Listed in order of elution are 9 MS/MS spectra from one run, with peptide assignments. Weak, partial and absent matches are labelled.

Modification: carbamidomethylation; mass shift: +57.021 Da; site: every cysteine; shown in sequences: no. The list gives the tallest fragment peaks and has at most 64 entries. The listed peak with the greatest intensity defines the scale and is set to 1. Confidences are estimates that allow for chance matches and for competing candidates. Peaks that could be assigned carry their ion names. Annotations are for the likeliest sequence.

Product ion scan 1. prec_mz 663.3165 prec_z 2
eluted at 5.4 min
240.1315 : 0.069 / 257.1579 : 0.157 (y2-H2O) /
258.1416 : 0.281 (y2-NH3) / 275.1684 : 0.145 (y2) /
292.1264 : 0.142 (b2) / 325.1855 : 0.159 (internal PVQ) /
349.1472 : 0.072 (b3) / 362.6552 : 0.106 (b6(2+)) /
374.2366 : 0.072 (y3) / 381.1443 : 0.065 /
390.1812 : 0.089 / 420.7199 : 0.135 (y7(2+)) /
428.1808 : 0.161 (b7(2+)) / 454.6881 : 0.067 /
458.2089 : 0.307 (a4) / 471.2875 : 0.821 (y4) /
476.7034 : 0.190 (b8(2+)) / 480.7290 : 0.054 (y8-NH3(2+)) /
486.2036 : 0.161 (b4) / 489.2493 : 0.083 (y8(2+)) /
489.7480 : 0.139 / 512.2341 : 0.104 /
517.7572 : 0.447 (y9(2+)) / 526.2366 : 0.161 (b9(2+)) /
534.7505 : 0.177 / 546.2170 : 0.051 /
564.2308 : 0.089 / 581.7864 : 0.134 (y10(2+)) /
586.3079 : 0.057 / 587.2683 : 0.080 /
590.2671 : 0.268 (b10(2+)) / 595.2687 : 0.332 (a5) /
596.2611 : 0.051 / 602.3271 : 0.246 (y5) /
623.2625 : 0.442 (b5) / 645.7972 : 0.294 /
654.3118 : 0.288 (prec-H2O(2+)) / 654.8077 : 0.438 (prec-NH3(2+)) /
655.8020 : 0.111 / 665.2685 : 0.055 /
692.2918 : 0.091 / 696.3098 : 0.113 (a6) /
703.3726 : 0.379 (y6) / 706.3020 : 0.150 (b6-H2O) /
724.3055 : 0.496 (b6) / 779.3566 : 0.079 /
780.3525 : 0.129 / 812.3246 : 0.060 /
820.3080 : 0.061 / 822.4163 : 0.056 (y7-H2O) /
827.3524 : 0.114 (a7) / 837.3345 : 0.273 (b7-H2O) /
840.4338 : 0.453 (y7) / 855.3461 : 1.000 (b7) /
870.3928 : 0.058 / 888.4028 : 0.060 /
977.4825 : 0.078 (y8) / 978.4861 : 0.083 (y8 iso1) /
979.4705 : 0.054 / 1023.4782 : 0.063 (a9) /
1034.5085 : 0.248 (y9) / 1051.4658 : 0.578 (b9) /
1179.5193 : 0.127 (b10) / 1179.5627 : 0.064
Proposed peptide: YQGHHTMPVQK, 0.99
Formula: C58H88N18O16S; Cleavage: one end was not made by the enzyme

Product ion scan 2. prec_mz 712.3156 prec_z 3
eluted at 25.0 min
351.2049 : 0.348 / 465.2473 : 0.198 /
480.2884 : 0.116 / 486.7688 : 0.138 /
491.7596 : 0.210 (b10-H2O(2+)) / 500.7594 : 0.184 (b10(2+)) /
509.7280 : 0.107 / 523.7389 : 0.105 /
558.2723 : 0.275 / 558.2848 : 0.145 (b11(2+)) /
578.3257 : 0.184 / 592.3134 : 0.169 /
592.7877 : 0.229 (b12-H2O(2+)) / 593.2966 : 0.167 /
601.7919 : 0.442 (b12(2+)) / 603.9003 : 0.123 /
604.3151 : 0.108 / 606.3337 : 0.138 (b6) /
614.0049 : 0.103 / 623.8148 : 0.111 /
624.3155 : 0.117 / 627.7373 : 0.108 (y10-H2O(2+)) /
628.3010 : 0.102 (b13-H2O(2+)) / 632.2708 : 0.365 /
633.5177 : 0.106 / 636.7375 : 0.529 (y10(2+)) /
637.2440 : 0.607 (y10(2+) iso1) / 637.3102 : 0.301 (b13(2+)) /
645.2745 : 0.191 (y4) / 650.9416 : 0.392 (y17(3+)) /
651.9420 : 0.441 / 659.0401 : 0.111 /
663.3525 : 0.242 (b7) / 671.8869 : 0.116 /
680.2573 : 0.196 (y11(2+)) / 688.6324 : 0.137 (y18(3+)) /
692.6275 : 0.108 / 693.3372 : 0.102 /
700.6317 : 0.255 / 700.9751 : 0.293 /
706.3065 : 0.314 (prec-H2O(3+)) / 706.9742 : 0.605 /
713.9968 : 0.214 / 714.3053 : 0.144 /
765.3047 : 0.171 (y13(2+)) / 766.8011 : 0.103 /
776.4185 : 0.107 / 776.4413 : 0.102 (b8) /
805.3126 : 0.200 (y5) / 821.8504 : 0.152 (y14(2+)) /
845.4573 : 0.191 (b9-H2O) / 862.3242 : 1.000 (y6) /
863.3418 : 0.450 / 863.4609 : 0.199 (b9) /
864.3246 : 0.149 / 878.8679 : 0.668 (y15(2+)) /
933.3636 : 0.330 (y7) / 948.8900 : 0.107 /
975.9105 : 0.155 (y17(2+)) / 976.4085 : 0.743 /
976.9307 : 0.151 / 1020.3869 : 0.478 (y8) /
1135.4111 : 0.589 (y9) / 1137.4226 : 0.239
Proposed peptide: ALGHNLGLSHDSAGCYCFR, 0.99
Formula: C90H135N29O28S2; Cleavage: one end was not made by the enzyme

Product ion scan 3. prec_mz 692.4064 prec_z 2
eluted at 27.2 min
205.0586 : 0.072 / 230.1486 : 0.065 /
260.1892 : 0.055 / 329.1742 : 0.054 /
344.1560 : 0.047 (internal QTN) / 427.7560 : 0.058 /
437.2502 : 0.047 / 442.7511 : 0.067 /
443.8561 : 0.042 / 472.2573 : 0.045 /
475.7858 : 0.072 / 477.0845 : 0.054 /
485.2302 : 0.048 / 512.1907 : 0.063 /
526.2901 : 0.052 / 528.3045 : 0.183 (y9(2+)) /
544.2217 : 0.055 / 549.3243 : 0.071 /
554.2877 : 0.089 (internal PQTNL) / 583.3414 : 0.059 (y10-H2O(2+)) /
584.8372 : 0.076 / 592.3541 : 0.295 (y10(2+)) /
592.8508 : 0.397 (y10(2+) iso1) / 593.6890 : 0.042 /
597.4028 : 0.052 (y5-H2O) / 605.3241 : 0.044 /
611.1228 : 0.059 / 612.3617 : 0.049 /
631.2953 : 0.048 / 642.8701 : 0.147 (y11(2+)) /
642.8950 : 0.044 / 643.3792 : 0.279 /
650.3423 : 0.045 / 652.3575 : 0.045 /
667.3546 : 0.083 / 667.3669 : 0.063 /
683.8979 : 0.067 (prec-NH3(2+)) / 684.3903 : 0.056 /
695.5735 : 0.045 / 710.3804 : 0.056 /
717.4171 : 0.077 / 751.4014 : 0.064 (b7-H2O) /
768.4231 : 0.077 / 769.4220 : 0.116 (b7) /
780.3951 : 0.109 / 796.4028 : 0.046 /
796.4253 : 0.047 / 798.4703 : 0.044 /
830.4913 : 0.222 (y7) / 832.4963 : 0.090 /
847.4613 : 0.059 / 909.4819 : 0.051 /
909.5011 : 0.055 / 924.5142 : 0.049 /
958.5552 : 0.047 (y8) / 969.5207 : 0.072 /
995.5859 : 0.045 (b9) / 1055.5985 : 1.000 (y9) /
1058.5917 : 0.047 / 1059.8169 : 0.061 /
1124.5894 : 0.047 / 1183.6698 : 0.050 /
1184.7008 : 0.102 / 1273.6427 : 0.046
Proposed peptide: VTKPQTNLLELK, 0.99
Formula: C62H110N16O19; Cleavage: one end was not made by the enzyme

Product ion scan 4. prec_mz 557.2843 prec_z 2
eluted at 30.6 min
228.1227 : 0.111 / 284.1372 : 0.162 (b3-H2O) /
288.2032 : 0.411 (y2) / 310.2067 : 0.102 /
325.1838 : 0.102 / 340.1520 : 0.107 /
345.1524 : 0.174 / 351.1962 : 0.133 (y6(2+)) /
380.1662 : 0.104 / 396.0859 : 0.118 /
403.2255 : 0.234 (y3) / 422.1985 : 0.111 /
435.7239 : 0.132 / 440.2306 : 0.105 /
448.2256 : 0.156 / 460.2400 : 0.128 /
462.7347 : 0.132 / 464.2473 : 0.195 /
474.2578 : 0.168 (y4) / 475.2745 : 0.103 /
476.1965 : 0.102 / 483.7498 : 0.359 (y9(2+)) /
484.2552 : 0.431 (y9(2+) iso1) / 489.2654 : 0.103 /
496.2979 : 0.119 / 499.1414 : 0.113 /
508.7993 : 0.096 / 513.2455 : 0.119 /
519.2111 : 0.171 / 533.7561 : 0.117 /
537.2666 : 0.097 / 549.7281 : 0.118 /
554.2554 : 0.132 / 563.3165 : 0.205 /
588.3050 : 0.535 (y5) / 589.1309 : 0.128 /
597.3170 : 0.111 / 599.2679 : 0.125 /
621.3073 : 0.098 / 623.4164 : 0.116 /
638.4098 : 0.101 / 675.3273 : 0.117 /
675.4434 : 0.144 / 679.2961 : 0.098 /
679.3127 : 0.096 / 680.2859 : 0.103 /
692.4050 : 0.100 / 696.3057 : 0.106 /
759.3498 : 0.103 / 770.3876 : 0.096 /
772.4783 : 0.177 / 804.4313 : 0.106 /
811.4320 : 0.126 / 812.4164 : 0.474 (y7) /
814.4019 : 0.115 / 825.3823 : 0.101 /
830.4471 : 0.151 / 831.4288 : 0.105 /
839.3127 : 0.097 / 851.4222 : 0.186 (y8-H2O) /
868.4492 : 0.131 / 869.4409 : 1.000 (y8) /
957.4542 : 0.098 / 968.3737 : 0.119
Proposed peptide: FPGQ(-nh3)LNADLR, 0.70; else none of these, 0.30

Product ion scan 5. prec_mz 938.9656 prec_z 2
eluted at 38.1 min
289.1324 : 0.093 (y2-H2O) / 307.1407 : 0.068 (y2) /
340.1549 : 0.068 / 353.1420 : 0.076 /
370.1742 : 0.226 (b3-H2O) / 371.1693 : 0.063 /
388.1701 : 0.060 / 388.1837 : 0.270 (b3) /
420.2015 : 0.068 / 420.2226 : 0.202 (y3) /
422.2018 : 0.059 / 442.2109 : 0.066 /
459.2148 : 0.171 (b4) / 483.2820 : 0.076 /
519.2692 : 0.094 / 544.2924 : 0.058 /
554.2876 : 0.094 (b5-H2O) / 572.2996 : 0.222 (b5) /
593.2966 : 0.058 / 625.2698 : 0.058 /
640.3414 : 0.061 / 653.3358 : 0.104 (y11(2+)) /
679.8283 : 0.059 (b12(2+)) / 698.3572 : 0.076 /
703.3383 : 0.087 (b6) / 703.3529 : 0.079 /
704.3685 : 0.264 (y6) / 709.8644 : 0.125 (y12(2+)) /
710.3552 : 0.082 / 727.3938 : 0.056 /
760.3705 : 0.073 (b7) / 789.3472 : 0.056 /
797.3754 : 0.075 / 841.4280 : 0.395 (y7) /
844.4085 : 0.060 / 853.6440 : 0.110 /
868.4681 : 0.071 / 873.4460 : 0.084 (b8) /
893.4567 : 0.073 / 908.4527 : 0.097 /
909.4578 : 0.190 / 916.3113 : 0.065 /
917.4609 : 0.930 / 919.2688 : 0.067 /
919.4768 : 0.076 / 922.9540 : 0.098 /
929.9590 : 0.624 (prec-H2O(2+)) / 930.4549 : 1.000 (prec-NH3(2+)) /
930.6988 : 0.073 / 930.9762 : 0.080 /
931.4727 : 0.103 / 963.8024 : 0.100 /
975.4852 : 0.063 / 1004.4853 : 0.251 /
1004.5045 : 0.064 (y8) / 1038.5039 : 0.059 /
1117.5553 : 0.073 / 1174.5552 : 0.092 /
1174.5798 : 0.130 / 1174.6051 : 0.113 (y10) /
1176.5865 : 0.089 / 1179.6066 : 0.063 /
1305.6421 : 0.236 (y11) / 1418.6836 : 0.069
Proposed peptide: ESK(carb)ALMGLYHGQVLCK, 0.85; else (carb)-ESKALMGLYHGQVLCK, 0.05
The fragments leave the site open.
Formula: C81H133N23O24S2

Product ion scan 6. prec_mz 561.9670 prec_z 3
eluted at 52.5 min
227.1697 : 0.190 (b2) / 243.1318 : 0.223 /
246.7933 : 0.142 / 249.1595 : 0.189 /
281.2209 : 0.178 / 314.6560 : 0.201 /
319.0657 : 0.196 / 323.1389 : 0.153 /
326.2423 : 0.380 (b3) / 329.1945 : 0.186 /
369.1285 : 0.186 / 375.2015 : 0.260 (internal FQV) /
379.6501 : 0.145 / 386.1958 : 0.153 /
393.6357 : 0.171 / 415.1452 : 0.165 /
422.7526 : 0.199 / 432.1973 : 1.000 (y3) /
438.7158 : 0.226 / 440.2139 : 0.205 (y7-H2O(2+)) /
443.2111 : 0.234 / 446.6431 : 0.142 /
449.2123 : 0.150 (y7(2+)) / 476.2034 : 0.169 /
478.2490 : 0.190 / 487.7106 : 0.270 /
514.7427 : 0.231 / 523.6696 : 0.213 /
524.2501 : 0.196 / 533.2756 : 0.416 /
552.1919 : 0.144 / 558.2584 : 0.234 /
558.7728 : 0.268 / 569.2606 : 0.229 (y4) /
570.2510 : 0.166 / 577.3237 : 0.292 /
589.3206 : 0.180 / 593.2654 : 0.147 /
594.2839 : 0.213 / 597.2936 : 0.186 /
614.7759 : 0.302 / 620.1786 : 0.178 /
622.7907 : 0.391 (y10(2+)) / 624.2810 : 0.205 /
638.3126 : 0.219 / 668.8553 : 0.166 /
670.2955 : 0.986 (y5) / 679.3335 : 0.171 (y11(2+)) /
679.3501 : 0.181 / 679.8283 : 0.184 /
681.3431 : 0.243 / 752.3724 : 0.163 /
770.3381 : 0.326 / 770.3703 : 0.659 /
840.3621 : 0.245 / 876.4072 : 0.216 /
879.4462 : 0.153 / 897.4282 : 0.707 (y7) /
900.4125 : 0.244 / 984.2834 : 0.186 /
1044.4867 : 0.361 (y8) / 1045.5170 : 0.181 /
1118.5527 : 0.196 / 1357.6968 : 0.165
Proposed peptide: LLVLEAFQVTHPCR isolated at M+1, 0.90
Formula: C76H123N21O20S

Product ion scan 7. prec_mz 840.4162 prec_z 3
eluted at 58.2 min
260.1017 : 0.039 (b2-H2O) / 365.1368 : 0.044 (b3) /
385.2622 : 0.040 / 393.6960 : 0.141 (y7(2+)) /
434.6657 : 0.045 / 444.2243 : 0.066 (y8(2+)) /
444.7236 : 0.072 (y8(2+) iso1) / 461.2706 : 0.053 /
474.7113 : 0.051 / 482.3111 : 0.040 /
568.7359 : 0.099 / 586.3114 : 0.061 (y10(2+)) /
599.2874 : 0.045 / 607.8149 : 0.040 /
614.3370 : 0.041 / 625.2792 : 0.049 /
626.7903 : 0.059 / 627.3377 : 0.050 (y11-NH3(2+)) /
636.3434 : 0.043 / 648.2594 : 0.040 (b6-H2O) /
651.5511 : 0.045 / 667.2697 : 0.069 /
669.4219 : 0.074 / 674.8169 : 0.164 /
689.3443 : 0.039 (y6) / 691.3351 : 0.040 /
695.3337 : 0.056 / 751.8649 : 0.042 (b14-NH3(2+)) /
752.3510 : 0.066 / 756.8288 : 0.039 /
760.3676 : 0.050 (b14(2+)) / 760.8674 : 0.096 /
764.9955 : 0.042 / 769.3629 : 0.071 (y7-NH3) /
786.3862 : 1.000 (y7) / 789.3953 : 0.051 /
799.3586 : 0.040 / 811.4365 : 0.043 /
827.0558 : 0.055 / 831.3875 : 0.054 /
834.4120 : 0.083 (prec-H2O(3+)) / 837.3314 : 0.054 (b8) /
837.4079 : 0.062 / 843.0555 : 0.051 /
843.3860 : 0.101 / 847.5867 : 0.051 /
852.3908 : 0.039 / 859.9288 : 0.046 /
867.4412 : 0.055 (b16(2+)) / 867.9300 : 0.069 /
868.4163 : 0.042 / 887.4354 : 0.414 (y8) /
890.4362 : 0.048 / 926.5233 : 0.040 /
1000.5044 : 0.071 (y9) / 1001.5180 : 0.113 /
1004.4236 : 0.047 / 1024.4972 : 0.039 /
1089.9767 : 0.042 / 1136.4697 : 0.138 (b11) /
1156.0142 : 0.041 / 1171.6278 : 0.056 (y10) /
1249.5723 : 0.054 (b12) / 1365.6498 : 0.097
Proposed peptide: YNSATEGNDIALVK(carb)ITPPISCGR, 0.40; else none of these, 0.60

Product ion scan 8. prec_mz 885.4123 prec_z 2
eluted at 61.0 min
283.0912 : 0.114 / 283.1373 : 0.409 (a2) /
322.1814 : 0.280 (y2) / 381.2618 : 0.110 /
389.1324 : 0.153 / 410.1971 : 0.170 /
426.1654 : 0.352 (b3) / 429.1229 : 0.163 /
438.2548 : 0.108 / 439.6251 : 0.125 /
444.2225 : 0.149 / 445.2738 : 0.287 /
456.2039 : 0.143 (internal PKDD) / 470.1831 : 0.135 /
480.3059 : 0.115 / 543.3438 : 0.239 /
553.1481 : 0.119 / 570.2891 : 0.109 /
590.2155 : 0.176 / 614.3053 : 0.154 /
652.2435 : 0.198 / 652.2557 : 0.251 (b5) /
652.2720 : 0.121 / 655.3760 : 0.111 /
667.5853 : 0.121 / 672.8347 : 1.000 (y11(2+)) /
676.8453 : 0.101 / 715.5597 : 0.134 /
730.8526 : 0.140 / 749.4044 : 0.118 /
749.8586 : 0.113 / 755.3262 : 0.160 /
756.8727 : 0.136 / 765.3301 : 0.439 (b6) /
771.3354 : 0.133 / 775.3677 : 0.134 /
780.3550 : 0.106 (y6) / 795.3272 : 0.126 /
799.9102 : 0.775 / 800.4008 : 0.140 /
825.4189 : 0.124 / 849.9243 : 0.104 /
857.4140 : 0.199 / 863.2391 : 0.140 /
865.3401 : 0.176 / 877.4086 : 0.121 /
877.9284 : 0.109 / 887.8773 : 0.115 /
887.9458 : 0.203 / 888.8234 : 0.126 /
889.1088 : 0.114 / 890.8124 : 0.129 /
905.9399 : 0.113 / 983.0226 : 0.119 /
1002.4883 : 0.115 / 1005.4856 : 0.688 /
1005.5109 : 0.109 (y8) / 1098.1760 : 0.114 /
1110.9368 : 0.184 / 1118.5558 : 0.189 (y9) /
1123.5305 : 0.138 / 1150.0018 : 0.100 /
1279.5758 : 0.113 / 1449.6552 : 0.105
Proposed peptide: YFDPEIPKDDLDFR, 0.55; else none of these, 0.45

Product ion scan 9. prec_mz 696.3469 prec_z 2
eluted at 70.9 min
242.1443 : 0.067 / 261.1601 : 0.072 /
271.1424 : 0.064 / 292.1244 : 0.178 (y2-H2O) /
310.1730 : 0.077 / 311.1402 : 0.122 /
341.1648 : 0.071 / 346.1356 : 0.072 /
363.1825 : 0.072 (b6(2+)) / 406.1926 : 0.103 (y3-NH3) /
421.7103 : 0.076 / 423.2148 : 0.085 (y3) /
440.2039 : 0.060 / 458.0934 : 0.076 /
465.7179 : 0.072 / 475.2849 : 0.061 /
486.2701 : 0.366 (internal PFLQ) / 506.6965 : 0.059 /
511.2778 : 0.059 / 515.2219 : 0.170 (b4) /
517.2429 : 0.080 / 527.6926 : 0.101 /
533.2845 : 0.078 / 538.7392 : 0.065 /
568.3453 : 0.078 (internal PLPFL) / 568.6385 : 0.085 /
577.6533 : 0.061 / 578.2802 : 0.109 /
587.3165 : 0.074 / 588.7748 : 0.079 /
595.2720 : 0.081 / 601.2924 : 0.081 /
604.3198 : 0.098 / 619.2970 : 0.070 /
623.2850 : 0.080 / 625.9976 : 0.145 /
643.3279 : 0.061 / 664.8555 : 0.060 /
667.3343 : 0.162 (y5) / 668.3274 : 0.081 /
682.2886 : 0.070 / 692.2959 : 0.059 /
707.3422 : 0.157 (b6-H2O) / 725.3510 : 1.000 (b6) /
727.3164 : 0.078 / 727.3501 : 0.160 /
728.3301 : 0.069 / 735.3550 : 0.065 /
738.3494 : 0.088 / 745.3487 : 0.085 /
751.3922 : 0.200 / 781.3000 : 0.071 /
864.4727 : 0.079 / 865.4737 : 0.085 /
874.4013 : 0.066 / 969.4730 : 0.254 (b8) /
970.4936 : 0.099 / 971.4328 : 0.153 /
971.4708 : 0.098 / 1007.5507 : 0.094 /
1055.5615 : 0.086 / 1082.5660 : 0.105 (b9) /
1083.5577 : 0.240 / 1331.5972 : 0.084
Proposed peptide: HTFEPLPFLQY, 0.65; else none of these, 0.35

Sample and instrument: Sample conditions: organism: Macaca fascicularis; material: sperm. The protease used was trypsin. Data were collected on timsTOF Pro.